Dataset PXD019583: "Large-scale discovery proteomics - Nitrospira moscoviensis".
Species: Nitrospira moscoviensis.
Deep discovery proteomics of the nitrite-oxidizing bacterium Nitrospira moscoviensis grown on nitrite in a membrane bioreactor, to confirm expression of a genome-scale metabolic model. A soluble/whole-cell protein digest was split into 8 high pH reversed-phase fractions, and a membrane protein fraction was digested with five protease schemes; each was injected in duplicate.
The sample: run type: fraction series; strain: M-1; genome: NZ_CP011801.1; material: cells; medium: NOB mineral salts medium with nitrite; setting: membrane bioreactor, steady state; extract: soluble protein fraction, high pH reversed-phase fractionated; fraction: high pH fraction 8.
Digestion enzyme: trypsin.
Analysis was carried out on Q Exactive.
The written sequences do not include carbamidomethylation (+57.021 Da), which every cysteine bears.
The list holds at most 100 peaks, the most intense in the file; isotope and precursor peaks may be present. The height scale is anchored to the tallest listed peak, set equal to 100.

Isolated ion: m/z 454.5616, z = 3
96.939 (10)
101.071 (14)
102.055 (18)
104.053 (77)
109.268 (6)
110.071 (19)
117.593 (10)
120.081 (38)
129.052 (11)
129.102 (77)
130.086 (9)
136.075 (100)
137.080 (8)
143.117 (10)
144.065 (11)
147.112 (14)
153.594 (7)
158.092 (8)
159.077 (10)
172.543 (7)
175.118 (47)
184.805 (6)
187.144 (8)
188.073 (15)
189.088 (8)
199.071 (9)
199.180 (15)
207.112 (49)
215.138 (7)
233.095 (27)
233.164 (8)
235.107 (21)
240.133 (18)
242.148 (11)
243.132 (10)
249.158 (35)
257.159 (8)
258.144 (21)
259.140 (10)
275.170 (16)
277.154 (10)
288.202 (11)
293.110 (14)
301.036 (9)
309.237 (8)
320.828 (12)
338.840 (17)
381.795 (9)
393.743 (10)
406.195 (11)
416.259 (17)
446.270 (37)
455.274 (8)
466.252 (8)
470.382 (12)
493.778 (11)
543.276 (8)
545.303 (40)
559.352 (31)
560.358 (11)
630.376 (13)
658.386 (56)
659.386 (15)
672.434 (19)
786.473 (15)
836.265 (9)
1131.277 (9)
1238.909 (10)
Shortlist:
#1 MEDAEKLEQLR - very strong
Mods: none; Elemental formula: C56H96N16O21S; Calculated mass: 1360.6657 Da; Mass error: -2.0 ppm; Intensity explained: 29%; Cleavages seen: 7 of 10
Ion assignments: y1 at 175.118, y2 at 288.202, y3 at 416.259, y4 at 545.303, y5 at 658.386, y6 at 786.473, y6++ at 393.743, y8++ at 493.778, y1-NH3 at 158.092, a2 at 233.095, imm. Q at 101.071, imm. E at 102.055, imm. M at 104.053, y5 isotope at 659.386